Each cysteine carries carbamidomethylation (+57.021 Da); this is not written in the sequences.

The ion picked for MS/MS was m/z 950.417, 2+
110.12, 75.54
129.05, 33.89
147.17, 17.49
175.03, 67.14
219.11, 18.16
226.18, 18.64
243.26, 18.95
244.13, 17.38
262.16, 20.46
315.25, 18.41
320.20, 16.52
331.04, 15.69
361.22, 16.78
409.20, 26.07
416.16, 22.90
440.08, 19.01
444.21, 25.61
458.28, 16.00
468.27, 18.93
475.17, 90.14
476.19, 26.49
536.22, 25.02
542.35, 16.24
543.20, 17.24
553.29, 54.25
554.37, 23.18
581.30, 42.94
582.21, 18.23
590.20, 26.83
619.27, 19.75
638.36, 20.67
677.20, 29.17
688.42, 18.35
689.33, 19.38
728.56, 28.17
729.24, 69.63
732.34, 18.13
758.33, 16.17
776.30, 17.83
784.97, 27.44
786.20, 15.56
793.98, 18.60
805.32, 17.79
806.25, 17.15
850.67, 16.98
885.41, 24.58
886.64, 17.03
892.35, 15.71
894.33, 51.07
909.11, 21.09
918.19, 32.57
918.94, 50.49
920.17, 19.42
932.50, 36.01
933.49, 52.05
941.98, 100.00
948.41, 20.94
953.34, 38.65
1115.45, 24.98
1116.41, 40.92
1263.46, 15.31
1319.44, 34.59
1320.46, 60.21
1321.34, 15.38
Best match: ISNEHGFYFQSDNGER (confidence 0.99)
Modifications: none
Theoretical neutral mass: 1898.8184 Da
Backbone bonds with an ion: 13 of 15
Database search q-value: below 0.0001
Observed mass: 1898.819 Da
Order taken from the database: S2-N3, G14-E15
Matched peaks: 475.17 (y(4)), 110.12 (imm(H)), 729.24 (y(12)²⁺), 175.03 (y(1)), 894.33 (y(15)²⁺), 581.30 (b(5)), 1319.44 (y(11)), 677.20 (y(6)), 590.20 (y(5)), 476.19 (y(4) iso1), 444.21 (b(4)), 1115.45 (y(9)), 416.16 (a(4)), 948.41 (b(8)), 638.36 (b(6)), 315.25 (b(3)), 582.21 (b(5) iso1), 805.32 (y(7)), 361.22 (y(3))

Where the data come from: Sample origin: Salmonella phage SPN3US. Sample details: material: cells; medium: M9CA medium with glucose. Digestion protease: trypsin. Analysis was carried out on Orbitrap Fusion Lumos. Fragments were measured at unit resolution, so match them within 0.5 m/z.